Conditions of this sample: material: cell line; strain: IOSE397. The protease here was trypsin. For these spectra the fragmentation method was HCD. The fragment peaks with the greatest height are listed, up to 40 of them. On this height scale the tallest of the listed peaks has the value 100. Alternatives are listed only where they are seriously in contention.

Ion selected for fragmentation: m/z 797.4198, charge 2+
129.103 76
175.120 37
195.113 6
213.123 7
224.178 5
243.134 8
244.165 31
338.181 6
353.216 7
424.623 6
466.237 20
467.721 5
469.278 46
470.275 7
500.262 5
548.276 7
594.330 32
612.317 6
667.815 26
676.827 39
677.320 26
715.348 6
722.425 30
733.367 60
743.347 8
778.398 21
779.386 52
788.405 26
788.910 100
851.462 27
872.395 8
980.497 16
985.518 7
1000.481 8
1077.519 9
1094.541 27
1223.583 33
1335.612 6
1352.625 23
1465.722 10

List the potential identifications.
  KLEENEEKKQYR (99%)

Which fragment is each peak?
175.120: y1, 224.178: b2-H2O, 243.134: internal-LE, 338.181: y2, 353.216: b3-H2O, 466.237: y3, 500.262: b4, 594.330: y4, 667.815: y10-H2O²⁺, 676.827: y10²⁺, 722.425: y5, 733.367: y11²⁺, 743.347: b6, 788.405: p-H2O²⁺, 788.910: p-NH3²⁺, 851.462: y6, 872.395: b7, 980.497: y7, 1000.481: b8, 1077.519: y8-NH3, 1094.541: y8, 1223.583: y9, 1335.612: y10-NH3, 1352.625: y10, 1465.722: y11

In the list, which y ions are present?
y1, y2, y3, y4, y5, y6, y7, y8, y9, y10 and y11.